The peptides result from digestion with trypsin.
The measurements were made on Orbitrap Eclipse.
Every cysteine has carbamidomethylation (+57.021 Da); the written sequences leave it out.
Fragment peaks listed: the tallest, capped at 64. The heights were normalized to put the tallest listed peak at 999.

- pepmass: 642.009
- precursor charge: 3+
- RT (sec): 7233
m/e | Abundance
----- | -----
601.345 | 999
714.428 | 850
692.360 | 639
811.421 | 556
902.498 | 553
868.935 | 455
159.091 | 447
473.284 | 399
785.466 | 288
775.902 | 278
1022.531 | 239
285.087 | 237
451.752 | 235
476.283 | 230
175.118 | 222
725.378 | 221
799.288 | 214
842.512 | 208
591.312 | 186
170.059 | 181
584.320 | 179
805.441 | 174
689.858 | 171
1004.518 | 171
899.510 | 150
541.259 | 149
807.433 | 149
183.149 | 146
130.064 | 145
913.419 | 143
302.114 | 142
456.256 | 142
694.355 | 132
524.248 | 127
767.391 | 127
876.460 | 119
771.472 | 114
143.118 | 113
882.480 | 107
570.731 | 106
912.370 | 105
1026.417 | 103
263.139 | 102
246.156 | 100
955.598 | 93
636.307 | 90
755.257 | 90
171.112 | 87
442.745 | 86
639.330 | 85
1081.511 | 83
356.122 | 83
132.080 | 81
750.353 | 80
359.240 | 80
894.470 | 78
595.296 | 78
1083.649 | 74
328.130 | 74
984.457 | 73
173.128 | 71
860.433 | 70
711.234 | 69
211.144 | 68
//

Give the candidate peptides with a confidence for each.
VASDLHALSQPLTDLSTR 99%

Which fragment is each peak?
175.12 [y1] | 476.28 [y4] | 591.31 [y5] | 692.36 [y6] | 805.44 [y7] | 902.50 [y8] | 451.75 [y8^2+] | 171.11 [b2] | 694.36 [b7] | 807.43 [b8] | 894.47 [b9] | 1022.53 [b10] | 442.75 [y8-H2O^2+] | 876.46 [b9-H2O] | 1004.52 [b10-H2O] | 143.12 [a2]

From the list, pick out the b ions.
b2, b7, b8, b9 and b10.